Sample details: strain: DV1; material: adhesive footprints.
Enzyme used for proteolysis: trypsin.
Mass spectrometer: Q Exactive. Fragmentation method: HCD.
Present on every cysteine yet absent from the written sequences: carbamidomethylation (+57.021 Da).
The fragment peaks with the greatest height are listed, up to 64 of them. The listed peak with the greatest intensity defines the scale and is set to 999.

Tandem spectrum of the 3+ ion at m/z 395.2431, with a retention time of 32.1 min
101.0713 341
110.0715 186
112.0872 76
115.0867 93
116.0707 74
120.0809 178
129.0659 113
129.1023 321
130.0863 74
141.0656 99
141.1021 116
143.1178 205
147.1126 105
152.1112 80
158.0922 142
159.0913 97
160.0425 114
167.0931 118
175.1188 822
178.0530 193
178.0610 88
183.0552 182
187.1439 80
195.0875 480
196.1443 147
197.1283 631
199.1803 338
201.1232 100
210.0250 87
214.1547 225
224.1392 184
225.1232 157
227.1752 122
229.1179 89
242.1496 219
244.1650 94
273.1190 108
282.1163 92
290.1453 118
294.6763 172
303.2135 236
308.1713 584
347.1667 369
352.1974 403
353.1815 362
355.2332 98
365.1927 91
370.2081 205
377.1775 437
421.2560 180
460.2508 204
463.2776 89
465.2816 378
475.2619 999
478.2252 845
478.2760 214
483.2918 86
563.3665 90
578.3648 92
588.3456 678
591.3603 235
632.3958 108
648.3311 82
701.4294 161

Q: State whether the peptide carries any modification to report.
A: No, nothing to report.

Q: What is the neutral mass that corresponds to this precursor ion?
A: Multiplying (m/z − 1.00728) by 3 gives a neutral mass of 1182.707 Da.

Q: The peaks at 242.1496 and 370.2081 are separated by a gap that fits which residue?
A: A difference of 128.0585 is observed; it matches glutamine (Q), residue mass 128.0586.

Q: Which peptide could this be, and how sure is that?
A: QLQLLIGDRK
Reliability: 99%

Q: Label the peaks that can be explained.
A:
* 101.0713 = a1
* 112.0872 = Imm-R-NH3
* 129.1023 = y1-H2O
* 130.0863 = y1-NH3
* 147.1126 = y1
* 152.1112 = y2²⁺
* 214.1547 = a2
* 224.1392 = b2-H2O
* 225.1232 = b2-NH3
* 242.1496 = b2
* 294.6763 = y5²⁺
* 303.2135 = y2
* 352.1974 = b3-H2O
* 353.1815 = b3-NH3
* 355.2332 = internal LQL
* 370.2081 = b3
* 463.2776 = y8-NH3²⁺
* 465.2816 = b4-H2O
* 475.2619 = y4
* 483.2918 = b4
* 578.3648 = b5-H2O
* 588.3456 = y5
* 701.4294 = y6

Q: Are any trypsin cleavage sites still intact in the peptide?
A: Cleavage was missed after R9, for a total of 1.